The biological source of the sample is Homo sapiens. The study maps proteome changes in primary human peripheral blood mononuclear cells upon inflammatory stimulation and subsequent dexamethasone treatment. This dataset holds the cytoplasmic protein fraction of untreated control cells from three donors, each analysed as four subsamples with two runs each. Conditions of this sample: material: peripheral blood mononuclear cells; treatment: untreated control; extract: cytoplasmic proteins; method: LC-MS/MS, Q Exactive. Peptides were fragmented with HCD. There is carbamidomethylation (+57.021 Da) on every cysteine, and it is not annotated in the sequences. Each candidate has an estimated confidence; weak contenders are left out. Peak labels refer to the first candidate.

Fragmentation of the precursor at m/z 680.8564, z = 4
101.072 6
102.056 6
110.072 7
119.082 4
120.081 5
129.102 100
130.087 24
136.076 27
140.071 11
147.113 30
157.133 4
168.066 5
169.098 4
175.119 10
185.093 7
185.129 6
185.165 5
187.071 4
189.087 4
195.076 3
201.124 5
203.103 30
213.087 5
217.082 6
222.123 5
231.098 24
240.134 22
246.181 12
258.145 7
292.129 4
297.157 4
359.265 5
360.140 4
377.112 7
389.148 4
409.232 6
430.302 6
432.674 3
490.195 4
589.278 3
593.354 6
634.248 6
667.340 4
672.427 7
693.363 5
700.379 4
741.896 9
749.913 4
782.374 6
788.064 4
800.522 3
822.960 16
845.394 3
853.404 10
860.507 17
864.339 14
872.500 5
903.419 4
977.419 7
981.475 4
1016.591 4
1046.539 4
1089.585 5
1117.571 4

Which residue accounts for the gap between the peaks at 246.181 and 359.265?
A difference of 113.084 is observed; it matches leucine or isoleucine (L/I), residue mass 113.084.

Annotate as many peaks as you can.
  147.11 y1
  246.18 y2
  359.27 y3
  430.30 y4
  672.43 y6
  800.52 y7
  1016.59 y9
  822.96 y15++
  872.50 y16++
  231.10 b2
  360.14 b3
  589.28 b5
  864.34 b7
  432.67 b7++
  977.42 b8
  129.10 y1-H2O
  130.09 y1-NH3
  213.09 b2-H2O
  203.10 a2
  377.11 internal TCD
  389.15 internal CDL
  490.20 internal TCDL
  102.06 E immonium

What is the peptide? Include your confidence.
TEEKTCDLVGEKGKESEKELALVK, 99%

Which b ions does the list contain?
b2, b3, b5, b7 and b8.

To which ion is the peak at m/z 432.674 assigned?
m/z 432.674 is due to b7++, that is, the first 7 residues (TEEKTCD), charge 2+.